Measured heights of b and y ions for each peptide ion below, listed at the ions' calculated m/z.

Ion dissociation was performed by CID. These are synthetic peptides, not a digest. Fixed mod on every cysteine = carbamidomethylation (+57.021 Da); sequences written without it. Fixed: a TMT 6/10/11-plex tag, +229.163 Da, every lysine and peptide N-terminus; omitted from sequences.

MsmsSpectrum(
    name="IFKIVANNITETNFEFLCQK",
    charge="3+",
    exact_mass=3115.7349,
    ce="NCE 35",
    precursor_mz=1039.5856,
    ions={343.254: (4, "b1"), 376.276: (14, "y1"), 424.294: (7, "b3++"), 480.836: (9, "b4++"), 490.323: (3, "b2"), 504.334: (13, "y2"), 530.370: (22, "b5++"), 565.889: (14, "b6++"), 600.818: (2, "y7++"), 622.910: (15, "b7++"), 657.839: (4, "y8++"), 664.365: (62, "y3"), 679.932: (100, "b8++"), 708.363: (1, "y9++"), 736.474: (87, "b9++"), 772.884: (3, "y10++"), 777.449: (51, "y4"), 786.997: (39, "b10++"), 847.581: (8, "b3"), 851.519: (34, "b11++"), 879.950: (10, "y12++"), 902.043: (30, "b12++"), 924.517: (62, "y5"), 936.972: (7, "y13++"), 959.064: (73, "b13++"), 960.665: (28, "b4"), 993.993: (1, "y14++"), 1053.560: (40, "y6"), 1059.733: (15, "b5"), 1097.120: (82, "b15++"), 1130.770: (12, "b6"), 1170.654: (60, "b16++"), 1200.628: (34, "y7"), 1227.196: (37, "b17++"), 1244.813: (11, "b7"), 1307.211: (12, "b18++"), 1314.217: (4, "y18++"), 1314.671: (30, "y8"), 1358.856: (9, "b8"), 1371.240: (13, "b19++"), 1387.751: (9, "y19++"), 1415.719: (27, "y9"), 1471.940: (22, "b9"), 1544.762: (13, "y10"), 1572.988: (6, "b10"), 1645.809: (25, "y11"), 1702.030: (7, "b11"), 1758.893: (3, "y12"), 1803.078: (2, "b12"), 1872.936: (1, "y13"), 1917.121: (1, "b13")}
)

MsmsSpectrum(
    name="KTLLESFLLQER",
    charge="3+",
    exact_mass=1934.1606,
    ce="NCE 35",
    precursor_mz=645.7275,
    ions={294.218: (13, "b1++"), 304.162: (4, "y2"), 344.742: (32, "b2++"), 401.284: (87, "b3++"), 432.220: (12, "y3"), 457.826: (72, "b4++"), 511.269: (1, "y8++"), 522.347: (90, "b5++"), 545.304: (28, "y4"), 565.863: (79, "b6++"), 587.428: (6, "b1"), 624.353: (6, "y10++"), 639.397: (16, "b7++"), 658.388: (24, "y5"), 688.476: (3, "b2"), 695.939: (100, "b8++"), 752.481: (32, "b9++"), 801.560: (1, "b3"), 805.457: (19, "y6"), 816.510: (44, "b10++"), 881.032: (32, "b11++"), 892.489: (65, "y7"), 914.644: (4, "b4"), 1021.531: (34, "y8"), 1043.687: (3, "b5"), 1130.719: (3, "b6"), 1134.615: (31, "y9"), 1247.699: (7, "y10"), 1277.787: (1, "b7"), 1348.747: (9, "y11"), 1390.871: (3, "b8")}
)

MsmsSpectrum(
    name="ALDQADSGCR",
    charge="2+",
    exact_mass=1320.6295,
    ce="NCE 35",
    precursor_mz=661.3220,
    ions={301.207: (6, "b1"), 392.171: (1, "y3"), 414.291: (6, "b2"), 479.203: (100, "y4"), 529.318: (60, "b3"), 594.230: (3, "y5"), 728.414: (5, "b5"), 793.326: (38, "y7"), 843.441: (84, "b6"), 908.353: (6, "y8"), 930.473: (4, "b7"), 987.494: (3, "b8"), 1021.437: (5, "y9"), 1147.525: (4, "b9")}
)

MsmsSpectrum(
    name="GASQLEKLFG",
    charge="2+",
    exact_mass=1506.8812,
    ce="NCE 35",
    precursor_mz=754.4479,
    ions={287.192: (5, "b1"), 358.229: (6, "b2"), 445.261: (5, "b3"), 573.319: (22, "b4"), 575.837: (3, "y8++"), 586.856: (60, "b7++"), 643.398: (100, "b8++"), 686.403: (10, "b5"), 693.450: (23, "y4"), 716.932: (85, "b9++"), 815.446: (24, "b6"), 822.492: (10, "y5"), 935.576: (10, "y6"), 1063.635: (4, "y7"), 1150.667: (10, "y8"), 1221.704: (5, "y9")}
)

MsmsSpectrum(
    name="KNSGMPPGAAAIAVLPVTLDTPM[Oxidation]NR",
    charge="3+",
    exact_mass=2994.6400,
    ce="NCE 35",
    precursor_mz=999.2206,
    ions={533.250: (2, "y4"), 580.292: (3, "y10++"), 587.428: (1, "b1"), 634.298: (7, "y5"), 636.834: (2, "y11++"), 649.868: (5, "b9++"), 685.387: (7, "b10++"), 686.369: (1, "y12++"), 720.905: (18, "b11++"), 721.887: (10, "y13++"), 749.325: (4, "y6"), 777.447: (37, "b12++"), 778.429: (5, "y14++"), 812.966: (70, "b13++"), 813.948: (6, "y15++"), 849.466: (2, "y16++"), 862.409: (100, "y7"), 884.985: (1, "y17++"), 913.496: (1, "y18++"), 919.042: (90, "b15++"), 962.022: (3, "y19++"), 963.456: (6, "y8"), 967.569: (11, "b16++"), 976.565: (12, "b5"), 1010.548: (1, "y20++"), 1062.525: (2, "y9"), 1124.169: (1, "b19++"), 1159.578: (71, "y10"), 1181.682: (3, "b20++"), 1232.206: (5, "b21++"), 1272.662: (14, "y11"), 1371.730: (7, "y12"), 1442.767: (6, "y13"), 1555.851: (1, "y14"), 1837.077: (2, "b15")}
)

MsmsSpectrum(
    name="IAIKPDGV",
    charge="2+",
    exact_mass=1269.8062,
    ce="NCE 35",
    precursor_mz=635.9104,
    ions={343.254: (4, "b1"), 387.187: (1, "y4"), 414.291: (4, "b2"), 442.820: (13, "b4++"), 527.375: (4, "b3"), 548.860: (100, "b6++"), 577.371: (4, "b7++"), 744.445: (4, "y5"), 857.529: (3, "y6"), 884.633: (3, "b4"), 928.567: (9, "y7")}
)

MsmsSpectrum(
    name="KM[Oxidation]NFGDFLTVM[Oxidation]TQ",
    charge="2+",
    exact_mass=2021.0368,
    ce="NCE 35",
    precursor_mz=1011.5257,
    ions={395.159: (8, "y3"), 494.228: (3, "y4"), 584.315: (33, "b6++"), 587.428: (7, "b1"), 595.276: (4, "y5"), 657.849: (12, "b7++"), 708.360: (2, "y6"), 714.391: (36, "b8++"), 734.464: (3, "b2"), 764.915: (46, "b9++"), 814.450: (59, "b10++"), 848.506: (5, "b3"), 855.428: (85, "y7"), 887.967: (62, "b11++"), 938.491: (56, "b12++"), 970.455: (100, "y8"), 995.575: (4, "b4"), 1052.596: (3, "b5"), 1167.623: (53, "b6"), 1174.545: (1, "y10"), 1314.692: (14, "b7"), 1427.776: (34, "b8"), 1528.823: (14, "b9"), 1627.892: (25, "b10"), 1774.927: (3, "b11")}
)

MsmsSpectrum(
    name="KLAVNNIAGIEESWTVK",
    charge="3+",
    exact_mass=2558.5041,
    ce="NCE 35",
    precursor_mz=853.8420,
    ions={294.218: (1, "b1++"), 350.760: (3, "b2++"), 376.276: (43, "y1"), 386.278: (7, "b3++"), 435.812: (6, "b4++"), 475.344: (31, "y2"), 492.834: (11, "b5++"), 549.855: (65, "b6++"), 576.392: (66, "y3"), 587.428: (5, "b1"), 606.397: (65, "b7++"), 641.916: (64, "b8++"), 670.427: (100, "b9++"), 674.869: (1, "y10++"), 700.512: (4, "b2"), 726.969: (55, "b10++"), 731.411: (1, "y11++"), 762.471: (46, "y4"), 771.549: (6, "b3"), 788.433: (2, "y12++"), 791.490: (57, "b11++"), 856.011: (14, "b12++"), 870.618: (6, "b4"), 899.527: (45, "b13++"), 978.546: (53, "y6"), 984.661: (15, "b5"), 992.567: (25, "b14++"), 1043.091: (44, "b15++"), 1092.625: (19, "b16++"), 1098.703: (7, "b6"), 1107.588: (55, "y7"), 1211.788: (15, "b7"), 1220.672: (8, "y8"), 1277.694: (29, "y9"), 1282.825: (11, "b8"), 1339.846: (4, "b9"), 1348.731: (26, "y10"), 1452.930: (5, "b10"), 1461.815: (1, "y11"), 1581.973: (1, "b11")}
)

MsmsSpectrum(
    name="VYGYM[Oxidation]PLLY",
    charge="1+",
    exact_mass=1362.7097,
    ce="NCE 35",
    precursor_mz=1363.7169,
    ions={492.302: (21, "b2"), 505.302: (6, "y4"), 549.323: (31, "b3"), 652.337: (2, "y5"), 712.387: (83, "b4"), 859.422: (100, "b5"), 956.475: (3, "b6"), 1035.486: (9, "y8"), 1069.559: (29, "b7"), 1182.643: (73, "b8")}
)

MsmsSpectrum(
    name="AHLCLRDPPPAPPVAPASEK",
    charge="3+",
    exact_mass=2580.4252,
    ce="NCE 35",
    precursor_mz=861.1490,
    ions={301.207: (6, "b1"), 356.194: (2, "b4++"), 376.276: (13, "y1"), 380.724: (3, "y5++"), 412.736: (2, "b5++"), 416.242: (4, "y6++"), 438.266: (7, "b2"), 490.787: (9, "b6++"), 505.318: (5, "y2"), 514.303: (4, "y8++"), 548.300: (100, "b7++"), 551.350: (6, "b3"), 562.829: (58, "y9++"), 592.350: (10, "y3"), 596.827: (6, "b8++"), 598.348: (2, "y10++"), 645.353: (20, "b9++"), 646.874: (8, "y11++"), 663.387: (7, "y4"), 693.879: (18, "b10++"), 695.401: (15, "y12++"), 711.381: (7, "b4"), 729.398: (61, "b11++"), 743.927: (81, "y13++"), 760.440: (79, "y5"), 777.924: (25, "b12++"), 801.440: (7, "y14++"), 824.465: (8, "b5"), 826.451: (10, "b13++"), 831.477: (31, "y6"), 875.985: (21, "b14++"), 879.491: (3, "y15++"), 911.503: (54, "b15++"), 930.546: (7, "y7"), 936.033: (5, "y16++"), 960.030: (1, "b16++"), 980.566: (5, "b6"), 995.548: (4, "b17++"), 1016.048: (14, "y17++"), 1027.599: (27, "y8"), 1039.064: (2, "b18++"), 1072.590: (11, "y18++"), 1095.593: (81, "b7"), 1103.586: (10, "b19++"), 1124.651: (45, "y9"), 1141.120: (16, "y19++"), 1192.646: (3, "b8"), 1195.688: (5, "y10"), 1292.741: (11, "y11"), 1389.794: (3, "y12"), 1457.788: (34, "b11"), 1486.847: (41, "y13"), 1822.000: (1, "b15")}
)

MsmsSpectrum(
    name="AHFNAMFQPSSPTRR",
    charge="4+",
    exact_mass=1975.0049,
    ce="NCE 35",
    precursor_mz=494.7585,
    ions={175.119: (3, "y1"), 206.122: (5, "y5+++"), 216.638: (1, "y3++"), 219.637: (4, "b2++"), 265.164: (1, "y4++"), 293.171: (6, "b3++"), 301.207: (5, "b1"), 308.680: (1, "y5++"), 350.192: (48, "b4++"), 352.196: (1, "y6++"), 385.711: (46, "b5++"), 400.722: (25, "y7++"), 402.873: (5, "y10+++"), 432.268: (2, "y3"), 438.266: (51, "b2"), 451.231: (14, "b6++"), 464.752: (10, "y8++"), 513.589: (3, "y13+++"), 524.765: (9, "b7++"), 529.320: (7, "y4"), 538.286: (89, "y9++"), 559.276: (4, "y14+++"), 585.335: (10, "b3"), 588.795: (100, "b8++"), 601.305: (13, "b14+++"), 603.806: (50, "y10++"), 616.353: (81, "y5"), 637.321: (1, "b9++"), 639.325: (66, "y11++"), 696.346: (46, "y12++"), 699.378: (1, "b4"), 703.385: (1, "y6"), 770.415: (6, "b5"), 800.437: (2, "y7"), 901.455: (2, "b6")}
)

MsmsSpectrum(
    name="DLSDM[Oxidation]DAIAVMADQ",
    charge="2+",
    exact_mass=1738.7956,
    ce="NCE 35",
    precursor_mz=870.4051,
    ions={262.103: (10, "y2"), 333.140: (15, "y3"), 345.197: (5, "b1"), 458.281: (8, "b2"), 464.181: (51, "y4"), 545.313: (10, "b3"), 563.249: (15, "y5"), 634.286: (41, "y6"), 660.340: (10, "b4"), 747.371: (18, "y7"), 807.376: (8, "b5"), 818.408: (8, "y8"), 922.403: (3, "b6"), 933.435: (15, "y9"), 993.440: (15, "b7"), 1080.470: (5, "y10"), 1106.524: (62, "b8"), 1177.561: (28, "b9"), 1195.497: (3, "y11"), 1276.629: (100, "b10"), 1282.529: (5, "y12"), 1407.670: (41, "b11"), 1478.707: (21, "b12"), 1593.734: (13, "b13")}
)